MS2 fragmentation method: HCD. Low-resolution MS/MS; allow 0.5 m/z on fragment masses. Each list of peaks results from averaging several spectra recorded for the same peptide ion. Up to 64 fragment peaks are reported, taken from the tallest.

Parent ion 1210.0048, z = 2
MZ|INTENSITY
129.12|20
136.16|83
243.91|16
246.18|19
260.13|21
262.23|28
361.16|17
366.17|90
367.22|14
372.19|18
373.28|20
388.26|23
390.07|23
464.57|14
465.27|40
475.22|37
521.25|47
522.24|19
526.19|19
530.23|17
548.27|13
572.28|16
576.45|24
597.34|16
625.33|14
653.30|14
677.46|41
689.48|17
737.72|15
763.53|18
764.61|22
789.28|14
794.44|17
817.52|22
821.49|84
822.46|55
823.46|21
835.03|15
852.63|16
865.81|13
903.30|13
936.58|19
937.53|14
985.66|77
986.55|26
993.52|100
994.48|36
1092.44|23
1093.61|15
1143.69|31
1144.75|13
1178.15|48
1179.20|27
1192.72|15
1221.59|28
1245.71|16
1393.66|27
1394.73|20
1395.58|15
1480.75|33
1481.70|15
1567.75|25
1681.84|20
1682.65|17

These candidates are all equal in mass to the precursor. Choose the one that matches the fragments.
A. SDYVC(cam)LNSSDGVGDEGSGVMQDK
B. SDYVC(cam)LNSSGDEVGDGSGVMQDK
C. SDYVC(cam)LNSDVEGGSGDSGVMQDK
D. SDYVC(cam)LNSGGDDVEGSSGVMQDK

Answer B: SDYVC(cam)LNSSGDEVGDGSGVMQDK.

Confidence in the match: 99%
Fragment matches:
y(1)-H2O	129.12
imm(Y)	136.16
y(2)	262.23
b(3)	366.17
b(3) M+1	367.22
y(3)-H2O	372.19
y(3)-NH3	373.28
b(4)	465.27
y(4)	521.25
y(4) M+1	522.24
a(5)	597.34
b(5)	625.33
y(6)	677.46
y(8)	821.49
y(8) M+1	822.46
y(9)	936.58
y(9) M+1	937.53
y(10)	993.52
y(10) M+1	994.48
y(11)	1092.44
y(11) M+1	1093.61
y(12)	1221.59
y(14)	1393.66
y(14) M+1	1394.73
y(15)	1480.75
y(15) M+1	1481.70
y(16)	1567.75
y(17)	1681.84
y(17) M+1	1682.65